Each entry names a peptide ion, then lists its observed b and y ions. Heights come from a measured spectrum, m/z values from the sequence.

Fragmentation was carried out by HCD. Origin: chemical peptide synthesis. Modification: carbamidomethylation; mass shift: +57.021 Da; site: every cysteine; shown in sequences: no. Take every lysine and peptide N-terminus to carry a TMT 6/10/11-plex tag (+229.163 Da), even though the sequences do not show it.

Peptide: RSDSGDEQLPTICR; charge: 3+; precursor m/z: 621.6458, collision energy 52
175.1190:1.00 [y1]
193.6393:0.10 [b1^2]
237.1553:0.04 [b2^2]
294.6688:0.68 [b3^2]
323.6707:0.01 [y5^2]
335.1496:0.17 [y2]
338.1848:0.06 [b4^2]
366.6955:0.09 [b5^2]
380.2127:0.02 [y6^2]
386.2713:0.12 [b1]
424.2090:0.87 [b6^2]
448.2337:0.13 [y3]
473.3033:0.05 [b2]
488.7303:0.10 [b7^2]
549.2814:0.21 [y4]
552.7596:0.03 [b8^2]
588.3303:0.15 [b3]
646.3341:0.26 [y5]
675.3623:0.02 [b4]
732.3838:0.05 [b5]
759.4182:0.04 [y6]
847.4107:0.26 [b6]
976.4533:0.04 [b7]

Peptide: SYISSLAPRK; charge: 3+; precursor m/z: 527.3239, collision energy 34
315.2184:0.46 [y3^2]
317.2022:0.33 [b1]
350.7370:0.17 [y4^2]
376.2757:0.71 [y1]
407.2790:0.12 [y5^2]
450.7950:0.13 [y6^2]
480.2656:0.46 [b2]
494.3111:0.25 [y7^2]
550.8531:0.50 [y8^2]
593.3496:0.35 [b3]
602.8480:0.21 [b9^2]
629.4296:0.17 [y3]
632.3848:0.67 [y9^2]
680.3817:0.23 [b4]
700.4667:0.06 [y4]
767.4137:1.00 [b5]
880.4977:0.37 [b6]
951.5349:0.27 [b7]
987.6149:0.10 [y7]

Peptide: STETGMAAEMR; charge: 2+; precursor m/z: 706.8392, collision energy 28
175.1190:0.27 [y1]
306.1594:1.00 [y2]
317.2022:0.14 [b1]
418.2499:0.05 [b2]
435.2020:0.02 [y3]
506.2391:0.03 [y4]
547.2925:0.21 [b3]
577.2762:0.03 [y5]
648.3402:0.08 [b4]
765.3382:0.08 [y7]
836.4022:0.13 [b6]
866.3859:0.18 [y8]
907.4393:0.13 [b7]
978.4764:0.14 [b8]
995.4285:0.06 [y9]
1096.4762:0.09 [y10]
1107.5189:0.53 [b9]
1238.5594:0.10 [b10]

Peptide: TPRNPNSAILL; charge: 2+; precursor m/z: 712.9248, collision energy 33
245.1860:0.15 [y2]
331.2179:0.13 [b1]
455.2588:0.03 [b6^2]
498.7748:0.08 [b7^2]
534.2934:0.51 [b8^2]
584.3718:0.01 [b3]
590.8354:1.00 [b9^2]
647.3774:0.75 [b10^2]
698.4147:0.04 [b4]
727.4349:0.01 [y7]
1067.5795:0.06 [b8]
1094.6317:0.09 [y10]
1180.6636:0.08 [b9]

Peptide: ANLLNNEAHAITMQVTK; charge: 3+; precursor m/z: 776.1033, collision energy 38
301.2073:0.08 [b1]
376.2757:0.42 [y1]
415.2502:0.13 [b2]
477.3234:0.63 [y2]
528.3343:0.36 [b3]
576.3918:0.39 [y3]
603.8251:0.96 [b9^2]
629.3630:0.05 [y9^2]
639.3436:0.63 [b10^2]
641.4184:0.39 [b4]
695.8857:0.17 [b11^2]
704.4504:0.34 [y4]
729.4028:0.01 [y11^2]
746.4095:0.07 [b12^2]
755.4613:0.32 [b5]
786.4243:0.01 [y12^2]
811.9297:0.03 [b13^2]
835.4909:0.33 [y5]
869.5042:0.20 [b6]
875.9590:0.04 [b14^2]
925.4932:0.02 [b15^2]
936.5386:0.57 [y6]
998.5468:0.52 [b7]
1049.6227:0.31 [y7]
1069.5840:1.00 [b8]
1120.6598:0.22 [y8]
1206.6428:0.03 [b9]
1257.7186:0.04 [y9]
1277.6799:0.01 [b10]
1328.7557:0.01 [y10]

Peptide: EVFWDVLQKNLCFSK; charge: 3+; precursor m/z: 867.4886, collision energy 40
359.2128:0.87 [b1]
376.2757:0.55 [y1]
458.2812:0.51 [b2]
463.3078:0.30 [y2]
605.3496:0.49 [b3]
610.3762:0.20 [y3]
677.8995:0.10 [y7^2]
741.9288:0.05 [y8^2]
770.4068:0.31 [y4]
791.4290:0.13 [b4]
798.4708:0.08 [y9^2]
802.4661:0.12 [b9^2]
848.0050:0.16 [y10^2]
859.4875:0.14 [b10^2]
883.4909:0.18 [y5]
906.4559:1.00 [b5]
916.0295:0.04 [b11^2]
996.0449:0.03 [b12^2]
997.5338:0.29 [y6]
998.5582:0.14 [y12^2]
1005.5243:0.34 [b6]
1072.0924:0.05 [y13^2]
1118.6084:0.21 [b7]
1121.6266:0.07 [y14^2]
1246.6670:0.12 [b8]
1354.7917:0.08 [y7]
1482.8503:0.05 [y8]

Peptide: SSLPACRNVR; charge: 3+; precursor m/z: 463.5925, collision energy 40
175.1190:1.00 [y1]
274.1874:0.07 [y2]
317.2022:0.14 [b1]
388.2303:0.12 [y3]
404.2343:0.76 [b2]
436.7296:0.20 [y7^2]
493.2716:0.05 [y8^2]
501.2736:0.06 [b7^2]
517.3184:0.68 [b3]
536.7877:0.07 [y9^2]
558.2951:0.08 [b8^2]
607.8293:0.09 [b9^2]
614.3711:0.04 [b4]
685.4082:0.10 [b5]
872.4519:0.08 [y7]

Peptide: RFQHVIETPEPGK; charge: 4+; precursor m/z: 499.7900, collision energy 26
265.6786:1.00 [y3^2]
376.2757:0.07 [y1]
378.7263:0.03 [y5^2]
380.5556:0.03 [b7^3]
399.7322:0.03 [b4^2]
414.2382:0.08 [b8^3]
433.2972:0.27 [y2]
446.5891:0.04 [b9^3]
449.2664:0.12 [b5^2]
489.6033:0.02 [b10^3]
505.8085:0.12 [b6^2]
530.3500:0.83 [y3]
570.3298:0.30 [b7^2]
599.8477:0.05 [y9^2]
620.8536:0.75 [b8^2]
659.3926:0.02 [y4]
661.3983:0.01 [b3]
669.3800:0.02 [b9^2]
733.9013:0.68 [b10^2]

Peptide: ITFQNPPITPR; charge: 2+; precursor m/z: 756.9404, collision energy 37
175.1190:1.00 [y1]
272.1717:0.19 [y2]
340.7081:0.01 [y6^2]
343.2543:0.36 [b1]
373.2194:0.07 [y3]
444.3019:0.21 [b2]
486.3035:0.01 [y4]
583.3562:0.08 [y5]
591.3704:0.13 [b3]
680.4090:0.30 [y6]
719.4290:0.23 [b4]
794.4519:0.09 [y7]
833.4719:0.37 [b5]
922.5105:0.05 [y8]
930.5247:0.02 [b6]
1069.5789:0.07 [y9]
1140.6615:0.02 [b8]
1170.6266:0.19 [y10]
1241.7091:0.01 [b9]

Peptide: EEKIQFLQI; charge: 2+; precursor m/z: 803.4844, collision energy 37
132.1019:0.01 [y1]
260.1605:0.05 [y2]
359.2128:0.09 [b1]
373.2445:0.01 [y3]
479.8023:0.18 [b4^2]
488.2554:0.08 [b2]
543.8316:1.00 [b5^2]
617.3658:0.88 [b6^2]
673.9078:0.50 [b7^2]
737.9371:0.30 [b8^2]
845.5133:0.08 [b3]
958.5974:0.05 [b4]
1086.6559:0.09 [b5]
1118.7135:0.01 [y7]
1233.7244:0.05 [b6]
1247.7561:0.01 [y8]
1346.8083:0.03 [b7]